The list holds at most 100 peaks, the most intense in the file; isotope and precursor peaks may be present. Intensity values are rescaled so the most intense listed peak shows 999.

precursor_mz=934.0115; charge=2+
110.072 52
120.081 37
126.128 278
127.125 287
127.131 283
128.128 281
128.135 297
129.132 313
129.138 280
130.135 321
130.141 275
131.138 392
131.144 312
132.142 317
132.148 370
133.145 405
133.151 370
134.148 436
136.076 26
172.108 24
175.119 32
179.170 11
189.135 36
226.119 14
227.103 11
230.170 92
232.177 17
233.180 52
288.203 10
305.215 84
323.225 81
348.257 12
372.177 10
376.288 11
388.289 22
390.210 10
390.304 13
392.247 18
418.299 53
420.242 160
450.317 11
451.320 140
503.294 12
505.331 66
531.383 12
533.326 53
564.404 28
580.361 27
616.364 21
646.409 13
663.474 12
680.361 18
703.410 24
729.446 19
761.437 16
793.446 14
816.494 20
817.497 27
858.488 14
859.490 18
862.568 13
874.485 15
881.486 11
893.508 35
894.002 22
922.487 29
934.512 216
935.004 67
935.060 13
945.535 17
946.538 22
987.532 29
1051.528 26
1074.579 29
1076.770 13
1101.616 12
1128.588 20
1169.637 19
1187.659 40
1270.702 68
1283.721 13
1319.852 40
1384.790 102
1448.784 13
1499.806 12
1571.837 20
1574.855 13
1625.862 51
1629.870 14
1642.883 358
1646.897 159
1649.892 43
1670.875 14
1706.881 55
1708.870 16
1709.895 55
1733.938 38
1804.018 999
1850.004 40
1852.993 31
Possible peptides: {"[+304.2071]-DIM[+15.9949]LEELSLLSNR[+14.0157]": "90%"}
Modified residues: a TMTpro tag on the N-terminus, oxidation on M3 and methylation on R13
Chemical formula: C74[13C]7H140N18[15N]2O27S
Precursor error: -0.5 ppm
Explained intensity: 64%
Cleavages seen: 10 of 12
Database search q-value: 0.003
Protein: Myozenin-2 (MYOZ2, A0A9F2R268)
Species: Python bivittatus
Stretches of unproven order: S8-L9, S11-N12
Labelled peaks: 189.135 (y1 +R[+14.0157]); 390.210 (y3 +SN); 503.294 (y4 +L); 703.410 (y6 +SL); 816.494 (y7 +L); 945.535 (y8 +E); 1074.579 (y9 +E); 1187.659 (y10 +L); 420.242 (b1 +[+304.2071]-D); 533.326 (b2 +I); 680.361 (b3 +M[+15.9949]); 793.446 (b4 +L); 922.487 (b5 +E); 1051.528 (b6 +E); 172.108 (y1-NH3); 1270.702 (y11-CH4SO); 616.364 (b3-CH4SO); 729.446 (b4-CH4SO); 858.488 (b5-CH4SO); 987.532 (b6-CH4SO); 392.247 (a1); 505.331 (a2); 305.215 (tag ion); 126.128 (reporter ion); 127.125 (reporter ion); 127.131 (reporter ion); 128.128 (reporter ion); 128.135 (reporter ion); 129.132 (reporter ion); 129.138 (reporter ion); 130.135 (reporter ion); 130.141 (reporter ion); 131.138 (reporter ion); 131.144 (reporter ion); 132.142 (reporter ion); 132.148 (reporter ion); 133.145 (reporter ion); 133.151 (reporter ion); 134.148 (reporter ion)

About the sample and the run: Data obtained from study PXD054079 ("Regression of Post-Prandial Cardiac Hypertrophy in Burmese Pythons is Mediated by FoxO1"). Derived from Python bivittatus. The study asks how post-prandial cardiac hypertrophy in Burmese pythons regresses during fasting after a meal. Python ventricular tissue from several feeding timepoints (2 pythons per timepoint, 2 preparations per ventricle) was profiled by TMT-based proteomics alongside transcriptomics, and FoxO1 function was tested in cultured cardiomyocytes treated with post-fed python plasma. The sample: material: heart ventricle tissue; mixed: pooled feeding timepoints (TMT multiplex). The proteins had been digested by trypsin. Measured on Q Exactive HF-X. Peaks come from MaxQuant's processed lists, in which most multiply charged fragments are given as 1+.